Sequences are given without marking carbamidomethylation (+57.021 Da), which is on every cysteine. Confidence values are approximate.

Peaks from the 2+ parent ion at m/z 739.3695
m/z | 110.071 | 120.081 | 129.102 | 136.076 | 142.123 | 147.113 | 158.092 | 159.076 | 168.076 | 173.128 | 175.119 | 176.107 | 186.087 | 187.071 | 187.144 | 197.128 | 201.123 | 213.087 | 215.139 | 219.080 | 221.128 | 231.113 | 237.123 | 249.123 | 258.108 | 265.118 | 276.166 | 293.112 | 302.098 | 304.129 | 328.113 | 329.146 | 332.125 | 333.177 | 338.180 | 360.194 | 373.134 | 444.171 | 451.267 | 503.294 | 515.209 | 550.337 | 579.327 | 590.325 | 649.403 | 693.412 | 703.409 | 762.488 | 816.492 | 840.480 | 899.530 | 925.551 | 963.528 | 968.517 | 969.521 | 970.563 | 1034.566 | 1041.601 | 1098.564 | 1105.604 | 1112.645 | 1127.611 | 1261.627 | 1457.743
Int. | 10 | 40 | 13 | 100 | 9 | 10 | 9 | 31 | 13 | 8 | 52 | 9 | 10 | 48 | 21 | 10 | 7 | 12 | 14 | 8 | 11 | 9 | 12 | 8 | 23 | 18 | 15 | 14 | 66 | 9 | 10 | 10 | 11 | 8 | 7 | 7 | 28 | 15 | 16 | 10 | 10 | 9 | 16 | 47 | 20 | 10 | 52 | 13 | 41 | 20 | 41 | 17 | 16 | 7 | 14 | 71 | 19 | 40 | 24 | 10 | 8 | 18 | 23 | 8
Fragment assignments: 158.09 is y1-NH3 | 159.08 is a2 | 175.12 is y1 | 187.07 is b2 | 258.11 is internal-ADA | 276.17 is y2 | 302.10 is b3 | 329.15 is internal-ADAA | 373.13 is b4 | 444.17 is b5 | 503.29 is y4 | 515.21 is b6 | 590.33 is y5 | 703.41 is y6 | 816.49 is y7 | 899.53 is y8-CH4SO | 963.53 is y8 | 970.56 is y9-CH4SO | 1034.57 is y9 | 1041.60 is y10-CH4SO | 1105.60 is y10 | 1112.65 is y11-CH4SO
Top candidate: DADAAAM(+15.99)ILSNITR
Posterior probability: 0.99
Modified residues: oxidation on M7
Elemental formula: C60H104N18O23S
Calculated mass: 1476.7242 Da
Intensity explained: 51%
Bond coverage: 11 of 13
Protein: Protein HGH1 homolog (LOC118280976, A0A9R0DJQ3)
Observed mass: 1476.724 Da
Order not fixed by the main ion series: D1-A2, N11-I12

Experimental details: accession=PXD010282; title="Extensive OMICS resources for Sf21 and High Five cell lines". Species in the dataset: Spodoptera frugiperda and Trichoplusia ni. Recorded for this sample: strain: Sf21; material: cells; extract: tryptic peptides, high pH reversed-phase prefractionated; method: MaxQuant Andromeda peak list, HCD FTMS. Digestion: trypsin. These are deconvoluted peaks, so an ion of higher charge, the precursor included, can appear at its 1+ m/z.